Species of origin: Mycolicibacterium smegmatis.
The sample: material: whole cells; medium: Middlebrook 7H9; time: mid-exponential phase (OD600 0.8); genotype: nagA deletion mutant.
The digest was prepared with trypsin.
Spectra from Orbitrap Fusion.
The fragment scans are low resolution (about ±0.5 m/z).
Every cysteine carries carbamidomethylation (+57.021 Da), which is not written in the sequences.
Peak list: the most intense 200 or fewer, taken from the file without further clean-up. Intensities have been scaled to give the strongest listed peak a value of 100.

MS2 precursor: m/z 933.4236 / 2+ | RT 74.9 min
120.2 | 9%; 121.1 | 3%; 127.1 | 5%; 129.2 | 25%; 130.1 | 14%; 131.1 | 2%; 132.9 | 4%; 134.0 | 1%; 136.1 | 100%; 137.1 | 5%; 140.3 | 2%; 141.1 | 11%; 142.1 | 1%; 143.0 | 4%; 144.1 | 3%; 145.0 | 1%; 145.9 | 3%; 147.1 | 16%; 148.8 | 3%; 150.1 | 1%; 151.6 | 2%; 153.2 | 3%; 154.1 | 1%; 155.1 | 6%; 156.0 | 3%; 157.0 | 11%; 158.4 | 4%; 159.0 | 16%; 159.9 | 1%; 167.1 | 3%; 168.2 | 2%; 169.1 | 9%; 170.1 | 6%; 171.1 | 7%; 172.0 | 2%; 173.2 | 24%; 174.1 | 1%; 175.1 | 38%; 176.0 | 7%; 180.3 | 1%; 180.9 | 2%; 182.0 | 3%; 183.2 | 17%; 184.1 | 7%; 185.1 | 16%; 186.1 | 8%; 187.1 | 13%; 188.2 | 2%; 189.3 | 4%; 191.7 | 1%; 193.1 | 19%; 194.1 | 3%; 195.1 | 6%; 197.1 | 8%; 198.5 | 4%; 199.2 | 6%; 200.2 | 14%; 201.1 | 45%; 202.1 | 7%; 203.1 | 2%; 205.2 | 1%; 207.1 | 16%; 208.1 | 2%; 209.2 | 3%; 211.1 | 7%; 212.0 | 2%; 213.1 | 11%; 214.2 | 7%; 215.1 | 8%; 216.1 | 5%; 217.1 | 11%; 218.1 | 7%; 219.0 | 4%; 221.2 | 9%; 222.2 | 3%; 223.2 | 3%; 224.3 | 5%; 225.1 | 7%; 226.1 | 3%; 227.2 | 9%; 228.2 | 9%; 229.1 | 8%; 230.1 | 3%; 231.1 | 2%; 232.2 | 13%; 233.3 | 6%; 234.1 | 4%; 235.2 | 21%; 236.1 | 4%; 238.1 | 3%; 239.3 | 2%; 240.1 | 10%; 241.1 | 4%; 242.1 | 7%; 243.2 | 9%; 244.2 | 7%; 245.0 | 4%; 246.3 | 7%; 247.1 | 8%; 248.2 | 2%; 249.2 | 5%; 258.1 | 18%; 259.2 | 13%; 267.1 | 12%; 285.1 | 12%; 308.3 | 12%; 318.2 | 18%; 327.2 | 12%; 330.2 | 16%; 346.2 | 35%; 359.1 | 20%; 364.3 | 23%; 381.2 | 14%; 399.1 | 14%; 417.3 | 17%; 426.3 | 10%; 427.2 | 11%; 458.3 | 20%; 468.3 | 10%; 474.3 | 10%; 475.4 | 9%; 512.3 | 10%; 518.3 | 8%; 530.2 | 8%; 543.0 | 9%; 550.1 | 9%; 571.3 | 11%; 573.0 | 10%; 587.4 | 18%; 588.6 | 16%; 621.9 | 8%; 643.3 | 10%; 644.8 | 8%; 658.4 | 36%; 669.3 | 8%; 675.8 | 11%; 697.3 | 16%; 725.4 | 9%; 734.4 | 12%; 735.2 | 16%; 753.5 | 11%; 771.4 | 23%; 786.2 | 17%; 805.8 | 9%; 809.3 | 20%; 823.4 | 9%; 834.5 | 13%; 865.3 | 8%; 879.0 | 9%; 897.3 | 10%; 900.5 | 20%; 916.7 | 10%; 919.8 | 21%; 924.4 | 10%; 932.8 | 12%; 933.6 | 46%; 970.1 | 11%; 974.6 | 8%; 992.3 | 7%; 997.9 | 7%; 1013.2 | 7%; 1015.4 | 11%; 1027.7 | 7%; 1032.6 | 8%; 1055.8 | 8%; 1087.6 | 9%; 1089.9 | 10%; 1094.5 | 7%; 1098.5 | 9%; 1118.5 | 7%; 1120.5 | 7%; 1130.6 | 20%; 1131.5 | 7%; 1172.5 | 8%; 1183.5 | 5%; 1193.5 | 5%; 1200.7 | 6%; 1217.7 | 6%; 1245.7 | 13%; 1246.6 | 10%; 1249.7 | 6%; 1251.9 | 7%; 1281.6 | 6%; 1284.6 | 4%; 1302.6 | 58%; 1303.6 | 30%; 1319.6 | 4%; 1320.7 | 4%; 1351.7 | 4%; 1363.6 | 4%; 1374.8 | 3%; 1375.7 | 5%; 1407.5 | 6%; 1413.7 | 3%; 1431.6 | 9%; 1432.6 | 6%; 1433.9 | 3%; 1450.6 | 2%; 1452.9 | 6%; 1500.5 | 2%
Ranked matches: {"EAYAEGDDDELAEVALR": "confident, 99%"}
Monoisotopic mass: 1864.8327 Da
Error: -0.0 ppm
Intensity explained: 31%
Cleavages seen: 14 of 16
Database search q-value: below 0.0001
Taxon: Mycolicibacterium smegmatis
Measured neutral mass: 1864.833 Da
Fragment ions: immonium Y at 136.1 | a2 at 173.2 | y1 at 175.1 | b2-H2O at 183.2 | b2 at 201.1 | b3-H2O at 346.2 | y3 at 359.1 | b3 at 364.3 | b4-H2O at 417.3 | y4 at 458.3 | y5 at 587.4 | y6 at 658.4 | y7 at 771.4 | y8 at 900.5 | parent-H2O²⁺ at 924.4 | y9 at 1015.4 | y10 at 1130.6 | y10 isotope at 1131.5 | y11 at 1245.7 | y11 isotope at 1246.6 | y12-H2O at 1284.6 | y12 at 1302.6 | y12 isotope at 1303.6 | y13-H2O at 1413.7 | y13 at 1431.6 | y13 isotope at 1432.6